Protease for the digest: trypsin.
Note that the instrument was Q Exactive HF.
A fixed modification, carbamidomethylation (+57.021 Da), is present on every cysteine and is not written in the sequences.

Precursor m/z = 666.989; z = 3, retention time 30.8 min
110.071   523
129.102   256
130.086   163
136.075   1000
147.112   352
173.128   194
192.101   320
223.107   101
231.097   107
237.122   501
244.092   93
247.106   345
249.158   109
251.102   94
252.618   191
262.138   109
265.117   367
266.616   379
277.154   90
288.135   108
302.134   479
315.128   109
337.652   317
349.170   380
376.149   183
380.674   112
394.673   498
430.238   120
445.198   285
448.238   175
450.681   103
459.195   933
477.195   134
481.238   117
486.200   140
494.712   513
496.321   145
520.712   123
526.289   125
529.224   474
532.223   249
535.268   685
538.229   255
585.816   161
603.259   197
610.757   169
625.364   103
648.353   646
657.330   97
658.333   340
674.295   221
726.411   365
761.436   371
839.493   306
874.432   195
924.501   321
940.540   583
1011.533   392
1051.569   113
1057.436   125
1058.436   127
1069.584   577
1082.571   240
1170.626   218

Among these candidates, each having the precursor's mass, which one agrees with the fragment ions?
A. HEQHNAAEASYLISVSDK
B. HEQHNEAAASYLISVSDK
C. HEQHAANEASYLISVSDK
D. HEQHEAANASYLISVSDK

It is C, HEQHAANEASYLISVSDK. Matched fragment ions of the b and y series: 16 for A, 15 for B, 20 for C and 15 for D.

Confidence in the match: 99%
Interpreted peaks:
110.071 imm H
129.102 y1-18
130.086 y1-17
136.075 imm Y
147.112 y1
223.107 internal SY-28
244.092 internal NE
249.158 internal YL-28
251.102 internal SY
262.138 y2
266.616 b4^2+
277.154 internal YL
302.134 b5^2+
315.128 internal ANE
337.652 b6^2+
349.170 y3
394.673 b7^2+
448.238 y4
450.681 b8-17^2+
459.195 b8^2+
486.200 b9-17^2+
494.712 b9^2+
529.224 b10-18^2+
532.223 b4
535.268 y5
538.229 b10^2+
603.259 b5
610.757 b11-18^2+
648.353 y6
674.295 b6
761.436 y7
924.501 y8
1011.533 y9
1057.436 b10-18
1058.436 b10-18 isotope
1082.571 y10